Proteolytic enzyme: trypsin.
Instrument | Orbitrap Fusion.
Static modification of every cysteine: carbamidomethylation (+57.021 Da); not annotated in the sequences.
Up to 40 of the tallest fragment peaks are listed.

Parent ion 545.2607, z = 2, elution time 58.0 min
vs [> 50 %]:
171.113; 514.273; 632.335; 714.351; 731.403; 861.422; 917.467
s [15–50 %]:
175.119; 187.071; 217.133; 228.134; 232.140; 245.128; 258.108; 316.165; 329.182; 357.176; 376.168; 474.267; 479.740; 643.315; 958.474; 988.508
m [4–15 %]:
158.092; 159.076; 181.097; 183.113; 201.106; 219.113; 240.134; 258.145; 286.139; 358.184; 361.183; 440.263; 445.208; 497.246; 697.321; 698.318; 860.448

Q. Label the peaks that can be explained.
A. 175.119 y1 +R | 514.273 y4 +PQN | 643.315 y5 +E | 714.351 y6 +A | 861.422 y7 +F | 958.474 y8 +P | 479.740 y8++ | 376.168 b3 +MPF | 158.092 y1-NH3 | 497.246 y4-NH3 | 697.321 y6-NH3 | 201.106 a2 | 316.165 int PFA | 445.208 int PFAE

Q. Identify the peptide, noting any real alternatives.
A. MPFAEPQNR
Confidence: confident, 99%
Another precursor seems to contribute: VAGEVSALEGR, charge 2, m/z 544.29; its peaks: 171.113 b2 | 228.134 b3 | 232.140 y2 | 357.176 b4 | 361.183 y3 | 474.267 y4 | 632.335 y6 | 731.403 y7 | 860.448 y8 | 917.467 y9 | 988.508 y10